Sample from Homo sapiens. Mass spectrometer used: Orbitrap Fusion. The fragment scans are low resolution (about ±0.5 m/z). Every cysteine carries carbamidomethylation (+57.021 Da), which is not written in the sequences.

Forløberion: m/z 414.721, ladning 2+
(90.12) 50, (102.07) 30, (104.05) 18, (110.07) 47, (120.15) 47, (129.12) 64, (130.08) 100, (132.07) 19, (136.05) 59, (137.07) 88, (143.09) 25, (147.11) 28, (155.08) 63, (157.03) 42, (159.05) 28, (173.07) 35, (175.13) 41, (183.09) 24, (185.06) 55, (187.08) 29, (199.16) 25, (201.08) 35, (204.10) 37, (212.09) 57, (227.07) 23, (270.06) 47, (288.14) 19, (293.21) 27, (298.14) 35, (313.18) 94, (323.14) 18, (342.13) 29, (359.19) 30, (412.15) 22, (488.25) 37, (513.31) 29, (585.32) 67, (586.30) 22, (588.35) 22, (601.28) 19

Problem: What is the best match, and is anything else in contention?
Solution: {"EWTVTGK(+8)": "99%"}

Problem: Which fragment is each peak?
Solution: {"102.07": "a1", "137.07": "y1-H2O", "155.08": "y1", "159.05": "imm W", "212.09": "y2", "288.14": "a2", "298.14": "b2-H2O", "313.18": "y3", "412.15": "y4", "513.31": "y5"}